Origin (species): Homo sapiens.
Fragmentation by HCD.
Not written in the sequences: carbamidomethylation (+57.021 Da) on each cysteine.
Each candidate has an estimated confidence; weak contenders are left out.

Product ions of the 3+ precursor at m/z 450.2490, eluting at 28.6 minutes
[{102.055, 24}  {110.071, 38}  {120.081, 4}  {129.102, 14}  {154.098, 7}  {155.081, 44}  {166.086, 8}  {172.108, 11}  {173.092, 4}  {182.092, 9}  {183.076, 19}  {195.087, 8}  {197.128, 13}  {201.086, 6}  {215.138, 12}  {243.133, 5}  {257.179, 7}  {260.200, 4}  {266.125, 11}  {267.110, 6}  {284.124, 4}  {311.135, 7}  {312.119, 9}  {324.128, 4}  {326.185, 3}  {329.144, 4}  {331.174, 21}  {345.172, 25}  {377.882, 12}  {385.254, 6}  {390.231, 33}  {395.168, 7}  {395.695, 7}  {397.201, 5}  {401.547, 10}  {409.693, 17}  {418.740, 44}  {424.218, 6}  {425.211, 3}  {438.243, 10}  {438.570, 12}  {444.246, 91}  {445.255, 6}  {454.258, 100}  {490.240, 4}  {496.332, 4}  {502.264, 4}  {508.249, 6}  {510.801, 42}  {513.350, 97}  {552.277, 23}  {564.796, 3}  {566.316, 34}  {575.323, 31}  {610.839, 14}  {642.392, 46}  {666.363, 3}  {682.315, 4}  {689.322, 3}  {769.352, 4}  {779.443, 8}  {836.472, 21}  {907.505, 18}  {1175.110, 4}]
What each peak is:
mz,ion
260.200,y(2) +IK
513.350,y(4) +PR
257.179,y(4)^2+
642.392,y(5) +E
779.443,y(6) +H
390.231,y(6)^2+
836.472,y(7) +G
418.740,y(7)^2+
907.505,y(8) +A
454.258,y(8)^2+
510.801,y(9)^2+ +I
575.323,y(10)^2+ +E
610.839,y(11)^2+ +A
329.144,b(3) +QAE
129.102,y(1)-H2O
445.255,y(8)-H2O^2+
566.316,y(10)-H2O^2+
182.092,b(2)-H2O
183.076,b(2)-NH3
311.135,b(3)-H2O
312.119,b(3)-NH3
424.218,b(4)-H2O
552.277,b(6)-H2O
345.172,b(7)-H2O^2+
409.693,b(8)-H2O^2+
172.108,a(2)
444.246,precursor-H2O^3+
173.092,int. AE-CO
195.087,int. GH
201.086,int. AE
215.138,int. EI-CO
243.133,int. EI
266.125,int. AGH
267.110,int. HE
324.128,int. GHE
395.168,int. AGHE
102.055,imm(E)
110.071,imm(H)
Top hit: QAEIAGHEPRIK, very strong
Modified residues: none
Elemental formula: C58H97N19O18
Theoretical neutral mass: 1347.7259 Da
Mass error: -0.5 ppm
Order not fixed by the main ion series: P9-R10, I11-K12